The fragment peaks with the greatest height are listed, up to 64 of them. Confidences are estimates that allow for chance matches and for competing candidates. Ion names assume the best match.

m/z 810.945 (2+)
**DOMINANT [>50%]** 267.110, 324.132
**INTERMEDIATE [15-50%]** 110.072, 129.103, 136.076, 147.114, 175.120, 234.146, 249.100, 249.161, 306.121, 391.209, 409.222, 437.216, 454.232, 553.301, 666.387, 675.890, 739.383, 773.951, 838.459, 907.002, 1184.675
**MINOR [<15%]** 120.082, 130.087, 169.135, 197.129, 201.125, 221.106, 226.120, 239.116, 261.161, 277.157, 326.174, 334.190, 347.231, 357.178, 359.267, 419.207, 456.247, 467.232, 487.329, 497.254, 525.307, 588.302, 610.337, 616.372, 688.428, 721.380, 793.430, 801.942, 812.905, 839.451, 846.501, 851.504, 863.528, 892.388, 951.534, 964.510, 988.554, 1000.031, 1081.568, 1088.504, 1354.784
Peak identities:
110.072 → imm H
129.103 → y1-18
130.087 → y1-17
136.076 → imm Y
147.114 → y1
169.135 → internal PV-28
197.129 → internal PV
201.125 → internal LS
234.146 → y2
239.116 → a2
249.100 → b2-18
249.161 → internal YL-28
267.110 → b2
277.157 → internal YL
306.121 → b3-18
324.132 → b3
334.190 → internal PVH
347.231 → y3
409.222 → a4
419.207 → b4-18
437.216 → b4
467.232 → b8^2
497.254 → internal PVHY
588.302 → b10^2
610.337 → internal PVHYL
688.428 → y6
739.383 → internal PVHYLE
801.942 → precursor-18^2
988.554 → y8
1184.675 → y10
1354.784 → y12
Putative IDs:
1) EHGIPVHYLEVLSK: 0.99
Modifications: none; Formula: C75H117N19O21; Monoisotopic mass: 1619.8671 Da; Share of listed intensity explained: 57%; Cleavages seen: 9 of 13; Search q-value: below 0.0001; Source protein: Pyrimidine-specific carbamoyl phosphate synthase-aspartate carbamoyl transferase (URA2, A0A1D8PTD1); Species: Candida albicans; Precursor neutral mass: 1619.875 Da

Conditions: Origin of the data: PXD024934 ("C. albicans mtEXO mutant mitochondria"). In terms of species, the sample is from Candida albicans. Sample details: material: isolated mitochondria; extract: FASP trypsin digest. The digesting enzyme was trypsin. Peptides were fragmented with HCD and the spectra were recorded on LTQ Orbitrap Elite.